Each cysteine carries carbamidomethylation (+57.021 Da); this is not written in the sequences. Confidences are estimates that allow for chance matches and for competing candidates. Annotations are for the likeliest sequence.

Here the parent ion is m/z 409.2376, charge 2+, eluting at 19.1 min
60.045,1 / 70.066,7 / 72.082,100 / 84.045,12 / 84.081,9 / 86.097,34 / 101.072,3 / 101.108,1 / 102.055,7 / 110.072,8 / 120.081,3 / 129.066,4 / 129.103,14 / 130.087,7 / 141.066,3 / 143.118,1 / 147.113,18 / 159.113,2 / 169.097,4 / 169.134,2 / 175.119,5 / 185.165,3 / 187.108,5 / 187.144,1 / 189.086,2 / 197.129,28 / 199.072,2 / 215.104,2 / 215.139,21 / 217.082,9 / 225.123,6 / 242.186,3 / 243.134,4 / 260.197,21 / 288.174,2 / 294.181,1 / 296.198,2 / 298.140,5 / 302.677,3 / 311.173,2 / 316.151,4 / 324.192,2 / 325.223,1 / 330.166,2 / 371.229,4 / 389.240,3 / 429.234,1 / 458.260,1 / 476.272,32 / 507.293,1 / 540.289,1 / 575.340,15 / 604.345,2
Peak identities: immonium S (60.045); immonium V (72.082); immonium E-H2O (84.045); immonium K-NH3 (84.081); immonium L/I (86.097); immonium K (101.108); a_1 (102.055); y_1-H2O (129.103); y_1-NH3 (130.087); y_1 (147.113); internal VS-CO (159.113); internal VS-H2O (169.097); internal VS (187.108); internal SE-CO (189.086); internal SE-H2O (199.072); a_2 (215.139); internal SE (217.082); b_2-H2O (225.123); y_2-H2O (242.186); b_2 (243.134); y_2 (260.197); y_5^2 (288.174); internal VSE-H2O (298.140); internal VSE (316.151); b_3-H2O (324.192); internal SEL (330.166); y_3-H2O (371.229); y_3 (389.240); b_4 (429.234); y_4-H2O (458.260); y_4 (476.272); y_5 (575.340)
First choice: ELVSELK (99%)
Mods: none
Elemental formula: C36H64N8O13
Theoretical neutral mass: 816.4593 Da
Precursor mass error: +1.7 ppm
Backbone bonds with an ion: 5 of 6
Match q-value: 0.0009
From protein: Thrombospondin-1 (Thbs1, P35441)
Stretches of unproven order: E1-L2

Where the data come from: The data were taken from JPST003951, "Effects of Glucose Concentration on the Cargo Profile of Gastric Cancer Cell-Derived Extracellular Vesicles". The sample was obtained from Mus musculus. Digestion protease: trypsin. What were the spectra measured on? Q Exactive.